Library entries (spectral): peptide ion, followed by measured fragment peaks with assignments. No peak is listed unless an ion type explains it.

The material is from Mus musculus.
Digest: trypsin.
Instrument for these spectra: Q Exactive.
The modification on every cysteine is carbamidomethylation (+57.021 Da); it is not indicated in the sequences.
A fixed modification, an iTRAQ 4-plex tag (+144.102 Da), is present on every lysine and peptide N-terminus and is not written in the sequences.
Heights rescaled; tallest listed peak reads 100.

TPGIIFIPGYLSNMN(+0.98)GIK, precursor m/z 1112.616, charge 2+
461.320,100 y3
513.315,46 b4
400.231,42 b3
291.214,42 y1
626.399,34 b5
268.165,33 int(PGI)
246.157,32 b1
576.347,28 y4
218.161,27 a1
485.321,22 a4
155.081,21 int(PG)
773.467,20 b6
145.109,18 intact tag
381.249,16 int(PGII)
528.317,15 int(PGIIF)
318.144,15 int(PGY)
1338.681,14 y11
404.299,12 y2
120.081,8 Imm-F
707.387,8 y5
136.076,7 Imm-Y
415.233,6 int(FIPG)
908.463,6 y7
821.432,5 y6
745.467,5 a6
431.228,5 int(IPGY)
1321.670,4 y11-H2O M+1
261.159,4 int(IF)
1021.544,3 y8
1320.676,3 y11-H2O
598.407,3 a5
183.149,3 int(IP-CO)
1241.628,3 y10
233.165,3 int(IF-CO)
632.302,3 int(PGYLSN)
559.323,2 y4-NH3
211.143,2 int(IP)
284.196,2 int(GII)
755.455,2 b6-H2O
Confidence: 99%

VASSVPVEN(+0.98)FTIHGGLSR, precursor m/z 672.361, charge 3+
489.279,100 b4
175.119,74 y1
570.338,68 b5-H2O
145.109,60 intact tag
471.269,57 b4-H2O
588.350,51 b5
626.337,50 y6
110.071,47 Imm-H
120.081,45 Imm-F
987.539,34 y9
313.673,33 y6++
840.469,32 y8
169.134,29 int(VP-CO)
315.215,27 b2
244.177,21 b1
1102.569,19 y10
739.420,19 y7
1086.558,18 y10-NH3 M+1
197.128,18 int(VP)
402.247,17 b3
158.093,16 y1-NH3
1231.605,14 y11
1085.549,14 y10-NH3
326.171,14 int(PVE)
216.183,13 a1
287.221,13 a2
228.134,12 int(GGL)
384.237,10 b3-H2O
Confidence: 98%